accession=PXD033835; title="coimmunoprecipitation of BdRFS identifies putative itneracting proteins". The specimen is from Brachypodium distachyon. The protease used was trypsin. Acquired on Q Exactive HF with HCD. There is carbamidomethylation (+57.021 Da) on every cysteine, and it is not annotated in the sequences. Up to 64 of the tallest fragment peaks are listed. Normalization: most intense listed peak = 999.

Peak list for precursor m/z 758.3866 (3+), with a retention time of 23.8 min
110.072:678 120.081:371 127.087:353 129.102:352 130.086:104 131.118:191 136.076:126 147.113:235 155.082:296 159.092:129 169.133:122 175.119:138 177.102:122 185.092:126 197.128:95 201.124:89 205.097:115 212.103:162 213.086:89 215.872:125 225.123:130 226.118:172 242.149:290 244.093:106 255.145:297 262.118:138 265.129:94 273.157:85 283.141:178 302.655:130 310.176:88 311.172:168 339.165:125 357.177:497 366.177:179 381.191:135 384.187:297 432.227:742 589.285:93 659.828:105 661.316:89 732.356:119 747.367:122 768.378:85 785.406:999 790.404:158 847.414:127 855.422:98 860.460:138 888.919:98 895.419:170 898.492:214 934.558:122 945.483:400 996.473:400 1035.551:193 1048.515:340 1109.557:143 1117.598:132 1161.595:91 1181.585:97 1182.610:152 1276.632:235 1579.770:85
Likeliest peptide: GPQTPVNPNWFHLPVGYHGR 0.99
Chemical formula: C106H149N31O26
Calculated mass: 2272.1290 Da
Matched intensity: 49%
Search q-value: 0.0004
Species: Brachypodium distachyon
Ions assigned: 110.07: imm(H) | 120.08: imm(F) | 127.09: a2 | 136.08: imm(Y) | 155.08: b2 | 159.09: imm(W) | 169.13: PV-28 internal | 175.12: y1 | 197.13: PV internal | 212.10: NP internal | 226.12: PQ internal | 255.15: a3 | 265.13: b3-18 | 283.14: b3 | 311.17: PVN internal | 366.18: b4-18 | 384.19: b4 | 589.29: y5 | 768.38: y7-17 | 785.41: y7 | 790.40: y13^2 | 847.41: y14^2 | 898.49: y8 | 945.48: y16^2 | 1035.55: y9 | 1182.61: y10